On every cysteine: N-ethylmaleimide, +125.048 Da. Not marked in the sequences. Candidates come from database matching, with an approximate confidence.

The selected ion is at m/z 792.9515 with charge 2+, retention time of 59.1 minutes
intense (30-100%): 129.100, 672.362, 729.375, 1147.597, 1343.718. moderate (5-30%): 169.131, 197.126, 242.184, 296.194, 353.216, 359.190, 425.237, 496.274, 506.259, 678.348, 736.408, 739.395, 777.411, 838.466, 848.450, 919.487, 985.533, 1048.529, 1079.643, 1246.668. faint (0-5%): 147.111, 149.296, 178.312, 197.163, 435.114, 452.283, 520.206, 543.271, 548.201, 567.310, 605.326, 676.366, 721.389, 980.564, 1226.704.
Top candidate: IKPVVEAATAVFPDK, near certain
Modified residues: none | Monoisotopic mass: 1583.8923 Da | Error: -2.4 ppm | Share of listed intensity explained: 84% | Neutral mass: 1583.888 Da
Fragment assignments: 147.111 y1 +K | 359.190 y3 +PD | 506.259 y4 +F | 605.326 y5 +V | 676.366 y6 +A | 777.411 y7 +T | 848.450 y8 +A | 919.487 y9 +A | 1048.529 y10 +E | 1147.597 y11 +V | 1246.668 y12 +V | 1343.718 y13 +P | 672.362 y13^2+ | 736.408 y14^2+ +K | 242.184 b2 +IK | 980.564 b10 | 1079.643 b11 +V | 1226.704 b12 +F | 129.100 y1-H2O | 169.131 PV-CO internal | 197.126 PV internal | 296.194 PVV internal | 425.237 PVVE internal | 496.274 PVVEA internal | 567.310 PVVEAA internal

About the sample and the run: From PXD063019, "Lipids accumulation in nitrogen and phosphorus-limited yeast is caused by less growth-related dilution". Organisms in this study: Yarrowia lipolytica and Rhodotorula toruloides. Sample conditions: strain: IFO0880; material: cells; method: label-free data-dependent acquisition, Orbitrap Fusion Lumos. Proteolysis was carried out with trypsin. Ions fragmented via HCD.